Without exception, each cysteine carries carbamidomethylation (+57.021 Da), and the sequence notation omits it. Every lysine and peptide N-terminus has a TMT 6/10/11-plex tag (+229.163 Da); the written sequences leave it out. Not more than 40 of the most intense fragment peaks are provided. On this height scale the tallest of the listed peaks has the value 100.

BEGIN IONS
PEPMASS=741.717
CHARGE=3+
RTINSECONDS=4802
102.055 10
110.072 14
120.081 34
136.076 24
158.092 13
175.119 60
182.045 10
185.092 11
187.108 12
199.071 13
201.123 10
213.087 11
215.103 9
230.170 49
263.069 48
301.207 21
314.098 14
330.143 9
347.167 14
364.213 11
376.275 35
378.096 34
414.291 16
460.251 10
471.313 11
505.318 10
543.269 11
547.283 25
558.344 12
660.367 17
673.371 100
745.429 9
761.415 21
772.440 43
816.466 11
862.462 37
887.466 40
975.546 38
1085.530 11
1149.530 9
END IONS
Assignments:
- y1 +R, 175.119
- y3 +GD, 347.167
- y4 +L, 460.251
- y5 +S, 547.283
- y6 +L, 660.367
- y7 +T, 761.415
- y8 +T, 862.462
- y9 +L, 975.546
- b1 +A, 301.207
- b2 +L, 414.291
- b3 +G, 471.313
- b4 +S, 558.344
- b5 +D, 673.371
- b6 +V, 772.440
- b7 +D, 887.466
- b9 +M(+15.99)D, 1149.530
- y1-NH3, 158.092
- y3-NH3, 330.143
- b9-CH4SO, 1085.530
- int DV-CO, 187.108
- int LS, 201.123
- int DV, 215.103
- int DM(+15.99), 263.069
- int DM(+15.99)D, 378.096
- tag ion, 230.170
Hits:
* ALGSDVDM(+15.99)DVLTTLSLGDR: 99%
Elemental formula: C90[13C]4H160N23[15N]O35S | Theoretical neutral mass: 2222.1303 Da | Matched intensity: 75% | Cleavages seen: 16 of 18 | Protein: Collagen alpha-2(VI) chain (COL6A2, P12110) | Protein's organism: Homo sapiens | Measured neutral mass: 2222.129 Da | Termini: one end was not made by the enzyme | Residues the ladder does not order: M8-D9, G17-D18

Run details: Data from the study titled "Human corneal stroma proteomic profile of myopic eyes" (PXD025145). organism=Homo sapiens. Recorded for this sample: run type: fraction series; material: corneal stroma tissue (surgical lenticule); clinical group: myopia; tmt channels: low myopia (3 pools) and high myopia (3 pools); fraction: fraction 5. For digestion, trypsin was used. MS/MS on Q Exactive, fragmentation by HCD.